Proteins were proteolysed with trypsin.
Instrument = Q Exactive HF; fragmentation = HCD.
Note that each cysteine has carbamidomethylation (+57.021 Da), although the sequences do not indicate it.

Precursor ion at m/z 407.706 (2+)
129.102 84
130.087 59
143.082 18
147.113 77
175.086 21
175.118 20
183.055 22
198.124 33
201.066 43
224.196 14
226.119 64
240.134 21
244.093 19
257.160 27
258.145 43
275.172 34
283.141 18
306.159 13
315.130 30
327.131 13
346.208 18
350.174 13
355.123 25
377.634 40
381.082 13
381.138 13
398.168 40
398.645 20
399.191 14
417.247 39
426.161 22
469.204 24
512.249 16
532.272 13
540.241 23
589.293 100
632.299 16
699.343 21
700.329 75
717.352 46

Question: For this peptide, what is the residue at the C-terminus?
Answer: That is lysine (K).

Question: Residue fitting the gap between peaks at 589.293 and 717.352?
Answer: The residue mass of glutamine (Q) is 128.059, which matches the gap of 128.059.

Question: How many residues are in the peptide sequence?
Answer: Residue count: 8.

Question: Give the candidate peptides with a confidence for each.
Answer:
  PQGDAAQK - 99%

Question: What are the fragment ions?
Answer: [(589.293, "y6"), (129.102, "y1-H2O"), (147.113, "y1"), (700.329, "y7-NH3"), (226.119, "b2"), (130.087, "y1-NH3"), (717.352, "y7"), (258.145, "y2-NH3"), (398.168, "b4"), (417.247, "y4"), (275.172, "y2"), (198.124, "a2"), (315.130, "GDAA internal"), (257.160, "y2-H2O"), (469.204, "b5"), (540.241, "b6"), (699.343, "y7-H2O"), (244.093, "GDA internal"), (143.082, "AA internal"), (346.208, "y3"), (283.141, "b3"), (512.249, "a6"), (399.191, "precursor-NH3^2"), (381.138, "b4-NH3"), (350.174, "y7-H2O^2"), (532.272, "y5")]

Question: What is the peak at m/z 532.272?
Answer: What appears at m/z 532.272 is y5, namely the last 5 residues (DAAQK), charge 1+.